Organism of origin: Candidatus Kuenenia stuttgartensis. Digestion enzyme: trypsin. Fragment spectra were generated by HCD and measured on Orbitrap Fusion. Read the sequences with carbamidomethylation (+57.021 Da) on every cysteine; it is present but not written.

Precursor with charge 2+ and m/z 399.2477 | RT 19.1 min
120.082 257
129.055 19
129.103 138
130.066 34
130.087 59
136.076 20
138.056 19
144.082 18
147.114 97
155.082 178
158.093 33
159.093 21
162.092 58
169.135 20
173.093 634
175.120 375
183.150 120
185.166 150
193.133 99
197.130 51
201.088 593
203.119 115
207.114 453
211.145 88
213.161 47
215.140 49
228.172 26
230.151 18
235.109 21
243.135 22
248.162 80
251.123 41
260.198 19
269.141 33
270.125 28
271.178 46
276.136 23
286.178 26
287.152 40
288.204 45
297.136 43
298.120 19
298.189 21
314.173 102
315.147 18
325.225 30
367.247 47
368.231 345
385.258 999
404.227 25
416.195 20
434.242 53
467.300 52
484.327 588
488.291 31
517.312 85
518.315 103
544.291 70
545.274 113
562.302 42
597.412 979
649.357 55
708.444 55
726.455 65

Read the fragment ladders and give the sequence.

The precursor ion at m/z 399.2477 carries charge 2+, so its neutral mass is 796.481 Da.

Stepping through the y ions from the C-terminus, beginning from water plus a proton (19.018):
y1 175.120: +156.102 = R
y2 288.204: +113.084 = L/I
y3 385.258: +97.054 = P
y4 484.327: +99.069 = V
y5 597.412: +113.085 = L/I
y6 726.455: +129.043 = E
Step from the last y ion to MH+: 71.03 = A

The b ions, taken from the N-terminus, build up from a proton (1.007):
b2 201.088: +200.081 = perhaps A + E (order unknown)
b3 314.173: +113.085 = L/I

The spectrum is assigned to AEIVPIR, calculated mass 796.481 Da. The steps do not tell L from I, so the letters chosen there are not shown by the ladders.

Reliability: almost certain
Assigned peaks: 158.093: y1-17, 169.135: internal VP-28, 173.093: a2, 175.120: y1, 183.150: internal PI-28, 185.166: internal IV-28, 197.130: internal VP, 201.088: b2, 211.145: internal PI, 213.161: internal IV, 215.140: internal EI-28, 243.135: internal EI, 271.178: y2-17, 286.178: a3, 288.204: y2, 314.173: b3, 367.247: y3-18, 368.231: y3-17, 385.258: y3, 467.300: y4-17, 484.327: y4, 597.412: y5, 708.444: y6-18, 726.455: y6